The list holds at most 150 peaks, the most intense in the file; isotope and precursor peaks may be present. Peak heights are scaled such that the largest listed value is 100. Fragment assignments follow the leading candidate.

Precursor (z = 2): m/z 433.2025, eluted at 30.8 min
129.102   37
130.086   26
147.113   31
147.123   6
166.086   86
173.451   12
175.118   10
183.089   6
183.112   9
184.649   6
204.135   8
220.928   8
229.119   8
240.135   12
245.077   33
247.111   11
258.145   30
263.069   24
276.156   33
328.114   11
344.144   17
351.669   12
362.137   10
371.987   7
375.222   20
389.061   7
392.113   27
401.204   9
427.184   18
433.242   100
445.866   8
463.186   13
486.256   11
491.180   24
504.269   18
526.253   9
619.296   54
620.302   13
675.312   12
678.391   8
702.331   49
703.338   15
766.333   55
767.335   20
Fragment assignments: y6 at 766.333 | y5 at 619.296 | y6-CH4SO at 702.331 | y1-H2O at 129.102 | int. DE at 245.077 | y2 at 276.156 | y1 at 147.113 | y2-H2O at 258.145 | int. M[+15.9949]DE at 392.113 | y1-NH3 at 130.086 | b4 at 491.180 | int. M[+15.9949]D at 263.069 | y3 at 375.222 | y6+i at 767.335 | y4 at 504.269 | b4-CH4SO at 427.184 | int. DEV at 344.144 | y6-CH4SO+i at 703.338 | a4 at 463.186 | y5+i at 620.302 | b2 at 247.111 | y4-H2O at 486.256 | b3 at 362.137 | parent-CH4SO^2 at 401.204 | b5-CH4SO at 526.253 | b2-CH4SO at 183.112 | int. EV at 229.119
Candidates: {"VM[+15.9949]DEVEK": "confident, 99%"}
Monoisotopic mass: 864.3899 Da | Explained intensity: 66% | Cleavages seen: 6 of 6 | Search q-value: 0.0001 | Taxon: Homo sapiens | Residues the ladder does not order: none

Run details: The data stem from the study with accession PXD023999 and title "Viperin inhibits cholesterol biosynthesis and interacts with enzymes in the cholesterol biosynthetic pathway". Taxon: Homo sapiens. Experimental condition: strain: HEK293T; material: cells; genotype: 3x-FLAG empty vector; treatment: anti-FLAG pull-down; extract: anti-FLAG immunoprecipitation. The digest was prepared with trypsin. Mass spectrometer Orbitrap Fusion, fragmentation HCD.